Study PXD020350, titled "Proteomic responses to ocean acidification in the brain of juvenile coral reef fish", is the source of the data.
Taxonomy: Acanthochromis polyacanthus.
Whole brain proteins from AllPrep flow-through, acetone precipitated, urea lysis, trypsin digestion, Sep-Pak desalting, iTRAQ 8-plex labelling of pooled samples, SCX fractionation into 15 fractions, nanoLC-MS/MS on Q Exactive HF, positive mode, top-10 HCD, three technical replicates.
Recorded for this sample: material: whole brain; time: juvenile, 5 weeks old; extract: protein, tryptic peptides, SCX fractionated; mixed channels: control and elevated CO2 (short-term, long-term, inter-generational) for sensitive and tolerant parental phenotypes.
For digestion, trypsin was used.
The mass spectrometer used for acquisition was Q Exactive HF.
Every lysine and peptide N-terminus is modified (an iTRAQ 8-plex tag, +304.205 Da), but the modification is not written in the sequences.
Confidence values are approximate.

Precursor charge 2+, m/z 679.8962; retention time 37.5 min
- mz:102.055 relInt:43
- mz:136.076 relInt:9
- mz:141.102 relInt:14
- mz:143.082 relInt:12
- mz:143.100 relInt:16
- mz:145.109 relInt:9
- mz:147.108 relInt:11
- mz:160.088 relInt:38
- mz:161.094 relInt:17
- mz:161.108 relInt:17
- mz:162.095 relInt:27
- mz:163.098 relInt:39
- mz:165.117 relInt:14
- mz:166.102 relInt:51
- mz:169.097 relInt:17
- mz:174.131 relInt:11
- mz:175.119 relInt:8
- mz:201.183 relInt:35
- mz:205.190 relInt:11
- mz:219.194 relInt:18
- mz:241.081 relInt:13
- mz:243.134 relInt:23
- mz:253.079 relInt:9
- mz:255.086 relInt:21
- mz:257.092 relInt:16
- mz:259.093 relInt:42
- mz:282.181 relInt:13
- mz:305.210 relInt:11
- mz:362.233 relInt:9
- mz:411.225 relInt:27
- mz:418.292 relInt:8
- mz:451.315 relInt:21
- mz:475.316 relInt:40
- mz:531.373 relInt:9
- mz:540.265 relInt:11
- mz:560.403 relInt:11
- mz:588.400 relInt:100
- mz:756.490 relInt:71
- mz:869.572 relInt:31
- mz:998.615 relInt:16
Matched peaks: 161.094 [y2 +AA] | 362.233 [b1 +G] | 475.316 [b2 +L] | 588.400 [b3 +L] | 756.490 [b5 +PA] | 869.572 [b6 +L] | 998.615 [b7 +E] | 143.082 [y2-H2O] | 560.403 [a3] | 282.181 [LPA internal] | 411.225 [PALE internal] | 540.265 [PALEE internal] | 102.055 [imm. E] | 305.210 [tag ion]
Proposed peptides:
  GLLPALEEAAA (prob. 0.99)
Matched intensity: 45%; Backbone bonds with an ion: 7 of 10; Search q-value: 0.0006; Source protein: Phosphatidate cytidylyltransferase (A0A3Q1GF35); Position in protein: 516-526